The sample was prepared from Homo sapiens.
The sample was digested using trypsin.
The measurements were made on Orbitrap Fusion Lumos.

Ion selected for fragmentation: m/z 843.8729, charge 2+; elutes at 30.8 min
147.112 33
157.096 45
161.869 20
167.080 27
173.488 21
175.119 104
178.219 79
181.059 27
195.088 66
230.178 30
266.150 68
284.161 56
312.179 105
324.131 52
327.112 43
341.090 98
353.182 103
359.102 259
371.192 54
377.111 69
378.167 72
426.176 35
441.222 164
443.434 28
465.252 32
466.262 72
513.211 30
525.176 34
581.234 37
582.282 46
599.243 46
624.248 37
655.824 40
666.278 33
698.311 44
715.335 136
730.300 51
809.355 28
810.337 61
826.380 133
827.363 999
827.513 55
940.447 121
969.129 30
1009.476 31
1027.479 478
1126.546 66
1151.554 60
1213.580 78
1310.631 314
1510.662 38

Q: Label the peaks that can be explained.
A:
175.119,y1+
266.150,internal PSV-H2O
284.161,internal PSV
312.179,y2+
359.102,b3-H2O+
371.192,internal PSVS
377.111,b3+
441.222,y3+
655.824,y12++
809.355,y7-H2O+
810.337,y7-NH3+
827.363,y7+
940.447,y8+
1009.476,y9-H2O+
1027.479,y9+
1126.546,y10+
1213.580,y11+
1310.631,y12+

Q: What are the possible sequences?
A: ESC[+57.0215]PSVSIPSSDEHR
Confidence: confident

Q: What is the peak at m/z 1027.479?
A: m/z: 1027.479 | Ion: y9+ | Description: the last 9 residues (SIPSSDEHR), charge 1+